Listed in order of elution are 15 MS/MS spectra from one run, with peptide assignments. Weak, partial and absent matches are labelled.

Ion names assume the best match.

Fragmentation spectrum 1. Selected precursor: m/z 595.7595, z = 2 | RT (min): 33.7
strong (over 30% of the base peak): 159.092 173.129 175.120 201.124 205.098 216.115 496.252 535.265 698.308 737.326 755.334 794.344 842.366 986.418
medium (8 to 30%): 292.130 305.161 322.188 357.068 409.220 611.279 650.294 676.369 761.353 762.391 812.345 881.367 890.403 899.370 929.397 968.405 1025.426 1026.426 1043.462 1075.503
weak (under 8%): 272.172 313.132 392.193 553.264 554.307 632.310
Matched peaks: [(175.120, "y1 +R"), (322.188, "y2 +F"), (409.220, "y3 +S"), (496.252, "y4 +S"), (611.279, "y5 +D"), (698.308, "y6 +S"), (755.334, "y7 +G"), (842.366, "y8 +S"), (929.397, "y9 +S"), (986.418, "y10 +G"), (205.098, "b1 +[+57.0215]-F"), (305.161, "y2-NH3"), (392.193, "y3-NH3"), (737.326, "y7-H2O"), (968.405, "y10-H2O")]
ID: [+57.0215]-FGSSGSDSSFR [favoured, 70%] / none of these [outside chance, 30%]

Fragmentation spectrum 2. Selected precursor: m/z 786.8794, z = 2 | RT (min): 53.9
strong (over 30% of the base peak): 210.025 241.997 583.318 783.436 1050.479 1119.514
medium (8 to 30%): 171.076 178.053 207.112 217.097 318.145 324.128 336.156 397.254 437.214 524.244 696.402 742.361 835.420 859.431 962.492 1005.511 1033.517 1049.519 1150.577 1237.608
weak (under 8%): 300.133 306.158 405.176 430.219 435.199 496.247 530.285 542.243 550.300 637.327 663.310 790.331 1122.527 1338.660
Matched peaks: none made
ID: unidentified

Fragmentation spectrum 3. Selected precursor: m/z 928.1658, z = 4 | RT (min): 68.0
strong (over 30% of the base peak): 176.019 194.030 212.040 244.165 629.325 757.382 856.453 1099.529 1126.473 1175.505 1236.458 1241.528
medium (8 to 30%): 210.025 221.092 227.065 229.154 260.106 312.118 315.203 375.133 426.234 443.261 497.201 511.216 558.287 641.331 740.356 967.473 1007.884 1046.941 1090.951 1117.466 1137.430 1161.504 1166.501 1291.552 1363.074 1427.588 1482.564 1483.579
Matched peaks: [(244.165, "y2 +PK"), (315.203, "y3 +A"), (443.261, "y4 +Q"), (558.287, "y5 +D"), (629.325, "y6 +A"), (757.382, "y7 +Q"), (856.453, "y8 +V"), (1099.529, "y10 +DQ"), (221.092, "b2 +YG"), (1482.564, "b13"), (1046.941, "b18²⁺"), (1175.505, "b21²⁺ +SAV"), (426.234, "y4-NH3"), (740.356, "y7-NH3"), (1117.466, "b20-NH3²⁺"), (1166.501, "b21-H2O²⁺"), (260.106, "int. MQ"), (375.133, "int. MQD"), (1483.579, "b13 M+1")]
ID: YGEEEGSTFHETDERPIDSAVMQDQVQADQAPK picked at isotope +2 [probable, 85%] / YGEEEGSTFHETDERPIDSAVMQ[+0.9840]DQVQADQAPK picked at isotope +1 [outside chance, 5%]
The 1 Da shift has two readings: isotope or deamidation.
Formula: C155H235N43O61S
Cleavages seen: 12 of 32
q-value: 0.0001
Protein's organism: Salmo salar

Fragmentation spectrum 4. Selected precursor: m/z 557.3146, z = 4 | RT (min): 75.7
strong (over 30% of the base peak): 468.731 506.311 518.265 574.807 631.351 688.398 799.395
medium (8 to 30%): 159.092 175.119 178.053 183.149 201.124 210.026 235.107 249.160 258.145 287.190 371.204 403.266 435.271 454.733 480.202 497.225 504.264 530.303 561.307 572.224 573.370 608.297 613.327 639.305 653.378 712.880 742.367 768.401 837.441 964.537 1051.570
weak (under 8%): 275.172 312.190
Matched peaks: [(275.172, "y2 +QK"), (403.266, "y3 +K"), (573.370, "y5 +GL"), (287.190, "y5²⁺"), (688.398, "y6 +D"), (371.204, "b3 +RVD"), (613.327, "b5 +LE"), (742.367, "b6 +E"), (799.395, "b7 +G"), (468.731, "b8²⁺ +H"), (518.265, "b9²⁺ +V"), (574.807, "b10²⁺ +I"), (631.351, "b11²⁺ +I"), (712.880, "b12²⁺ +Y"), (258.145, "y2-NH3")]
ID: RVDLEEGHVIIYIDGLKQK picked at isotope +1 [uncertain, 50%] / RVDLEEGHVIIYLDGLKQK picked at isotope +1 [uncertain, 50%]
Mass alone cannot separate the I and L versions.

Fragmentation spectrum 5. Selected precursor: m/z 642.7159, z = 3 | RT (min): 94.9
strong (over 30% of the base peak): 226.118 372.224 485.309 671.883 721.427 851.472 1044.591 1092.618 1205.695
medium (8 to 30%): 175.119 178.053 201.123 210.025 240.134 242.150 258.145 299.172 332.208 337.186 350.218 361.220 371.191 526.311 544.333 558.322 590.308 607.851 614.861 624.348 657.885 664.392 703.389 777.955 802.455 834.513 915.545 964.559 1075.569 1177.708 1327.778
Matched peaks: [(372.224, "y3 +PQK"), (485.309, "y4 +L"), (721.427, "y6 +HV"), (361.220, "y6²⁺"), (834.513, "y7 +L"), (299.172, "b3 +[+43.0058]-ALA"), (526.311, "b5 +AR"), (851.472, "b8 +PLD"), (964.559, "b9 +I"), (1092.618, "b10 +Q"), (1205.695, "b11 +L"), (671.883, "b12²⁺ +H"), (777.955, "b14²⁺ +VL"), (258.145, "y2-NH3"), (1075.569, "b10-NH3"), (1177.708, "a11"), (226.118, "int. PQ"), (242.150, "int. IQ"), (350.218, "int. LHV")]
ID: [+43.0058]-ALAARPLDIQLHVLPQK [probable, 85%] / none of these [outside chance, 15%]
Formula: C87H148N26O23
Cleavages seen: 9 of 16
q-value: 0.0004
Protein's organism: Salmo salar

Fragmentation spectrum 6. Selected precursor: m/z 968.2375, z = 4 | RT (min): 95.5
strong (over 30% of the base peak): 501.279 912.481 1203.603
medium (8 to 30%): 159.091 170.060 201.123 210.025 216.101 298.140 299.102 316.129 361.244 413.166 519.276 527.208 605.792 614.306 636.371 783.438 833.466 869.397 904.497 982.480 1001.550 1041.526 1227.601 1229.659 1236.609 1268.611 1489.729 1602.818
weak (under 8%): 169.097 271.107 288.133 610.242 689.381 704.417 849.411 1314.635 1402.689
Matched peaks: [(519.276, "y5"), (689.381, "y7 +GL"), (849.411, "y8 +C[+57.0215]"), (1203.603, "y12"), (1402.689, "y14 +AQ"), (1489.729, "y15 +S"), (1602.818, "y16 +L"), (1314.635, "y13-NH3"), (1227.601, "y24-H2O²⁺"), (413.166, "int. PGEE")]
ID: HKVSVEFSPSKAVPGEEN[+0.9840]TLQLSAQPGSLC[+57.0215]GLSAVDK picked at isotope +2 [uncertain, 45%] / HKVSVEFSPSKAVPGEENTLQ[+0.9840]LSAQPGSLC[+57.0215]GLSAVDK picked at isotope +2 [outside chance, 5%] / none of these [uncertain, 50%]

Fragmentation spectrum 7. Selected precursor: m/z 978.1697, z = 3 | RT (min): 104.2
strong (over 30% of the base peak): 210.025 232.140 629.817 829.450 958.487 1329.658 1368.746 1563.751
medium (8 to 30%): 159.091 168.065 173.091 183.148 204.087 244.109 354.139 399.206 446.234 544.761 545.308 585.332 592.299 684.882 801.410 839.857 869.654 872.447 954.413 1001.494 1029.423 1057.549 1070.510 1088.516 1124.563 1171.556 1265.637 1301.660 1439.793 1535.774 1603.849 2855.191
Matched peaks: [(232.140, "y2 +GR"), (446.234, "y4 +VD"), (545.308, "y5 +V"), (829.450, "y8 +GNL"), (958.487, "y9 +E"), (1057.549, "y10 +V"), (1368.746, "y13 +PLT"), (684.882, "y13²⁺"), (1439.793, "y14 +A"), (585.332, "b5"), (801.410, "b7 +SE"), (872.447, "b8 +A"), (1001.494, "b9 +E"), (1088.516, "b10 +S"), (544.761, "b10²⁺"), (629.817, "b12²⁺ +LG"), (1329.658, "b13 +A"), (1563.751, "b15 +YA"), (1070.510, "b10-H2O"), (592.299, "b11-H2O²⁺"), (1301.660, "a13"), (1535.774, "a15")]
ID: RVTEVSEAESLGAYAPLTVEGNLVVDGR picked at isotope +1 [secure, 99%]
Formula: C126H207N35O45
Cleavages seen: 15 of 27
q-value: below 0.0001
Protein's organism: Salmo salar

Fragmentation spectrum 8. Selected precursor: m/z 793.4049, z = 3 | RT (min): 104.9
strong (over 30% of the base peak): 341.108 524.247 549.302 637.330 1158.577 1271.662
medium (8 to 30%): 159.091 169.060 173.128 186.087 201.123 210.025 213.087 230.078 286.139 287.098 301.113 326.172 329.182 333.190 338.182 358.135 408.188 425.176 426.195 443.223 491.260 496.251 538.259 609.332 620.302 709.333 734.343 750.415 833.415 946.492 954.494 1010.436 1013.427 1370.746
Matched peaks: [(333.190, "y2 +WK"), (491.260, "y4 +GT"), (620.302, "y5 +E"), (734.343, "y6 +N"), (833.415, "y7 +V"), (946.492, "y8 +I"), (1158.577, "y10 +PD"), (1271.662, "y11 +L"), (954.494, "y17²⁺"), (186.087, "b2 +AN"), (301.113, "b3 +N[+0.9840]"), (358.135, "b4 +G"), (169.060, "b2-NH3"), (341.108, "b4-NH3"), (637.330, "b7-H2O"), (213.087, "int. PD"), (230.078, "int. NN[+0.9840]"), (286.139, "int. N[+0.9840]GI"), (287.098, "int. NN[+0.9840]G"), (326.172, "int. LPD"), (338.182, "int. THV"), (425.176, "int. ADTH"), (159.091, "Imm-W")]
ID: ANN[+0.9840]GIIADTHVLPDIVNEGTWK [secure, 98%]
Formula: C105H164N28O35
Cleavages seen: 12 of 21
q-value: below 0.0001
Protein's organism: Salmo salar

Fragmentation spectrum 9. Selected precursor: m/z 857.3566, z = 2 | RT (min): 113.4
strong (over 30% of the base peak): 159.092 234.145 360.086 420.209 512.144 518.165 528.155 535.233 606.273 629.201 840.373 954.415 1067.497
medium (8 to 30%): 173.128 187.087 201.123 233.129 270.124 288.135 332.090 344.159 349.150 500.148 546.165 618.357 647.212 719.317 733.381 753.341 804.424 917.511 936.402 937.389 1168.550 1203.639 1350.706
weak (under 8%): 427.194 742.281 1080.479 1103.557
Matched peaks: [(234.145, "y2 +SK"), (420.209, "y4 +GE"), (535.233, "y5 +D"), (606.273, "y6 +A"), (753.341, "y7 +F"), (840.373, "y8 +S"), (954.415, "y9 +N"), (1067.497, "y10 +I"), (1168.550, "y11 +T"), (360.086, "b3 +C[+39.9949]DT"), (546.165, "b4 +W"), (647.212, "b5 +T"), (936.402, "y9-H2O"), (937.389, "y9-NH3"), (528.155, "b4-H2O"), (629.201, "b5-H2O"), (742.281, "b6-H2O"), (332.090, "a3"), (270.124, "int. TW-H2O"), (288.135, "int. TW"), (349.150, "int. NSF"), (159.092, "Imm-W")]
ID: C[+39.9949]DTWTINSFADGESK [favoured, 70%] / none of these [outside chance, 30%]

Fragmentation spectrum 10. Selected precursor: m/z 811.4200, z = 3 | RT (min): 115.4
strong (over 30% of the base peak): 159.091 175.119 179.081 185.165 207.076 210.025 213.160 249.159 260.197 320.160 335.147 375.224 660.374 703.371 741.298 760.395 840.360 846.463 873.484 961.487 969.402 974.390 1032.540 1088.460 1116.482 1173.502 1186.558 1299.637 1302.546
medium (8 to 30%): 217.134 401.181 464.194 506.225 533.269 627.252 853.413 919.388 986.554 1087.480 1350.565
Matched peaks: [(175.119, "y1 +R"), (533.269, "y5"), (703.371, "y7 +GI"), (760.395, "y8 +G"), (873.484, "y9 +L"), (986.554, "y10 +L"), (853.413, "b8")]
ID: HLGFDPSVVSDYQLLGGISEAAR picked at isotope +1 [probable, 90%]
Formula: C108H167N29O35
Cleavages seen: 7 of 22
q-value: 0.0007
Protein's organism: Salmo salar

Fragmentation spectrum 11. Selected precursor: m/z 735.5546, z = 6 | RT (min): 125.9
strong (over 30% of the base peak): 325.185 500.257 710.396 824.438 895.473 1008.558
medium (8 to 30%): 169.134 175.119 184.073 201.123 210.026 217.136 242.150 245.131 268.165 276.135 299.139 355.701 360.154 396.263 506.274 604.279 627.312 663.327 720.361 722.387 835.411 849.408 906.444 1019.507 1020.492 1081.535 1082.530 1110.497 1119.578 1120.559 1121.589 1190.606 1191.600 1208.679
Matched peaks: [(175.119, "y1 +R"), (500.257, "y4 +TSH"), (710.396, "y6 +PI"), (355.701, "y6²⁺"), (824.438, "y7 +N"), (895.473, "y8 +A"), (1008.558, "y9 +L"), (1208.679, "y11 +SL"), (722.387, "b6"), (1081.535, "b9 +PFD"), (663.327, "b11²⁺ +IM"), (299.139, "a2"), (201.123, "int. SL"), (217.136, "int. IM-CO"), (242.150, "int. IQ"), (245.131, "int. IM"), (268.165, "int. PGL"), (276.135, "int. FQ"), (325.185, "int. PVQ"), (360.154, "int. PFD"), (396.263, "int. KPGL"), (604.279, "int. PFDIM"), (627.312, "int. PGLPFD"), (1082.530, "b9 M+1")]
ID: YYKPGLPFDIMIQVGFQDGSPAHNVPVQVSLLANPITSHR picked at isotope +2 [favoured, 80%] / YYKPGLPFDIMIQVGFQDGSPAHN[+0.9840]VPVQVSLLANPITSHR picked at isotope +1 [outside chance, 5%] / none of these [outside chance, 15%]
The 1 Da shift has two readings: isotope or deamidation.
Protein's organism: Salmo salar

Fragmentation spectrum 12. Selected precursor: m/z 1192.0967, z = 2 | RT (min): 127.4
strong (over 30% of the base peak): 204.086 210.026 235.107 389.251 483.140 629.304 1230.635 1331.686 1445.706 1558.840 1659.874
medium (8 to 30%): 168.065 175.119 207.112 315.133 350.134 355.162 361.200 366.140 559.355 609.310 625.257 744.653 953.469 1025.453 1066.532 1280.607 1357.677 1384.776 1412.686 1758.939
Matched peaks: [(175.119, "y1 +R"), (389.251, "y3 +TL"), (559.355, "y5 +AV"), (1230.635, "y11"), (1331.686, "y12 +T"), (1558.840, "y14 +LN"), (1659.874, "y15 +T"), (1758.939, "y16 +V"), (235.107, "b2 +YA"), (350.134, "b3 +D"), (625.257, "b5 +QF"), (1066.532, "y19-NH3²⁺"), (207.112, "a2")]
ID: YADQFVTLNTQN[-17.0265]GFLEAVTLR [uncertain, 45%] / YADQFVTLNTQ[-17.0265]NGFLEAVTLR [outside chance, 25%] / none of these [outside chance, 30%]
The doubt is over which residue is modified.

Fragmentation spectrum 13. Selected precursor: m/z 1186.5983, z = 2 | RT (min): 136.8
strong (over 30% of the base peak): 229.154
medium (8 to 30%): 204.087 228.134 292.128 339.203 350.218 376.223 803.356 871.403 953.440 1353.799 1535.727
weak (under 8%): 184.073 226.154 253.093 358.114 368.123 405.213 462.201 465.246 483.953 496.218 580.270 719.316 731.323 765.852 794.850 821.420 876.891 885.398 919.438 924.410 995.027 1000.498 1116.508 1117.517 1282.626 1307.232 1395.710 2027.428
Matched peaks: [(229.154, "y2 +PI"), (376.223, "y3 +F"), (350.218, "b3 +LVH"), (465.246, "b4 +D"), (580.270, "b5 +D"), (953.440, "b8 +KMN"), (1116.508, "b9 +Y"), (885.398, "b15²⁺"), (731.323, "b12-NH3²⁺"), (803.356, "b14-NH3²⁺"), (876.891, "b15-NH3²⁺"), (253.093, "int. HD"), (292.128, "int. FSG"), (405.213, "int. SGFL"), (1117.517, "b9 M+1")]
ID: LVHDDKMNYNTFSGFLLFPI picked at isotope +1 [probable, 90%]
Formula: C112H163N25O30S
Cleavages seen: 8 of 19
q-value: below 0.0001
Protein's organism: Salmo salar

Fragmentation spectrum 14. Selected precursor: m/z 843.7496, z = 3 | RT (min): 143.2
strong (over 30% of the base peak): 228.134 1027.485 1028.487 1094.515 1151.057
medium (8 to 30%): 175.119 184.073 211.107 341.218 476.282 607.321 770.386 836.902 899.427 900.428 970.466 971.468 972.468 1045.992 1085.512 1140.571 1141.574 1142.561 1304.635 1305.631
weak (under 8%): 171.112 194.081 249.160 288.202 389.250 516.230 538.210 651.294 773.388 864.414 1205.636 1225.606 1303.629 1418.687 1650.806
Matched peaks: [(175.119, "y1 +R"), (1094.515, "y18²⁺"), (1151.057, "y19²⁺ +L"), (228.134, "b2 +NL"), (341.218, "b3 +L"), (1085.512, "y18-H2O²⁺"), (1142.561, "y19-NH3²⁺"), (211.107, "b2-NH3")]
ID: NLLQM[+15.9949]TDIYYSPALRNSDLER picked at isotope +1 [uncertain, 55%] / none of these [uncertain, 45%]

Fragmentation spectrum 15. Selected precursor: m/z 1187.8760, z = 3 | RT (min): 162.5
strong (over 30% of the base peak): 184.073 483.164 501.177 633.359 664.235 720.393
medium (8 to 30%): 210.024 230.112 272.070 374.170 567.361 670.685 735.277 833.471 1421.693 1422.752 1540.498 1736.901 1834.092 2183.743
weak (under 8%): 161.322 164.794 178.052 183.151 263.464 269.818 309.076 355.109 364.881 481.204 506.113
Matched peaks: [(633.359, "y5"), (720.393, "y6 +S"), (833.471, "y7 +L"), (272.070, "b2 +C[+57.0215]Q[-17.0265]"), (501.177, "b4 +TQ"), (664.235, "b5 +Y"), (735.277, "b6 +A"), (355.109, "b3-H2O"), (483.164, "b4-H2O"), (230.112, "int. TQ"), (374.170, "int. PEF")]
ID: C[+57.0215]Q[-17.0265]TQYAFDSPSAVADAMGGSLSGVMDVLSPEFIK [outside chance, 35%] / none of these [favoured, 65%]

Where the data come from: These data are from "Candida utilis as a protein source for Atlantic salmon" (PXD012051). Source organism: Salmo salar. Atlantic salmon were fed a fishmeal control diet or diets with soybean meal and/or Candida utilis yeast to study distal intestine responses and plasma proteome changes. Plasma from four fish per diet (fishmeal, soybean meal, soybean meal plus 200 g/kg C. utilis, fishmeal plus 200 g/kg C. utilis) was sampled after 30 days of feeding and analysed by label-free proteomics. The sample: material: blood plasma. The peptides result from digestion with trypsin. Data were collected on Q Exactive.